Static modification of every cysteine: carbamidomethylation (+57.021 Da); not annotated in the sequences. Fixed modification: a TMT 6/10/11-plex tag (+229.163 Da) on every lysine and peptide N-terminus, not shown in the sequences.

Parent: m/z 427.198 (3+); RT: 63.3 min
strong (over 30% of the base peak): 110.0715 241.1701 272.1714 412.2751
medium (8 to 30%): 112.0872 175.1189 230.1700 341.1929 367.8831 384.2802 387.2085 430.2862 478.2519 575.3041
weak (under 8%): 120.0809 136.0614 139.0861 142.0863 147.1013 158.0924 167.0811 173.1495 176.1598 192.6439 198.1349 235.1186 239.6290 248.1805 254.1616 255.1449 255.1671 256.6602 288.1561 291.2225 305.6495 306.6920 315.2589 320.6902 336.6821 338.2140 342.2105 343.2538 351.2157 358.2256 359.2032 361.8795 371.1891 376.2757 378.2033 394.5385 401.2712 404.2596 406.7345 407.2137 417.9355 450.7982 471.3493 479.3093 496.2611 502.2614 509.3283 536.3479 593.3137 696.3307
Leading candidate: LS(ph)PPHS(ph)PR - near certain
PTMs: phosphorylation on S2 and phosphorylation on S6; Formula: C47[13C]4H85N14[15N]O19P2; Share of listed intensity explained: 44%; Bond coverage: 3 of 7; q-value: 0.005; Taxon: Mus musculus; Precursor neutral mass: 1278.572 Da; Residues whose order the peaks leave open: S2-S6
Annotation:
- 175.1189: y1
- 272.1714: y2
- 343.2538: b1
- 158.0924: y1-17
- 254.1616: y2-18
- 255.1449: y2-17
- 341.1929: y3-98
- 478.2519: y4-98
- 239.6290: y4-98^2+
- 575.3041: y5-98
- 288.1561: y5-98^2+
- 336.6821: y6-98^2+
- 412.2751: b2-98
- 509.3283: b3-98
- 315.2589: a1
- 394.5385: precursor-98^3+
- 110.0715: Imm-H
- 112.0872: Imm-R-17
- 230.1700: whole tag

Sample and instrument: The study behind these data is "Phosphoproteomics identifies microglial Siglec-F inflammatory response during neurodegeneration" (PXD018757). Material from Mus musculus was analysed. Phosphoproteomics of mouse models of neurodegeneration (CK-p25, 5XFAD, Tau P301S) in hippocampus and cortex, compared with wild-type or control mice. TMT-multiplexed peptides were enriched for phosphotyrosine, MAPK/CDK substrate motifs or global phosphopeptides. Experimental condition: method: TMT labelled, phosphopeptide enrichment, LC-MS/MS. Proteins were subjected to digestion with trypsin. Fragmented using HCD.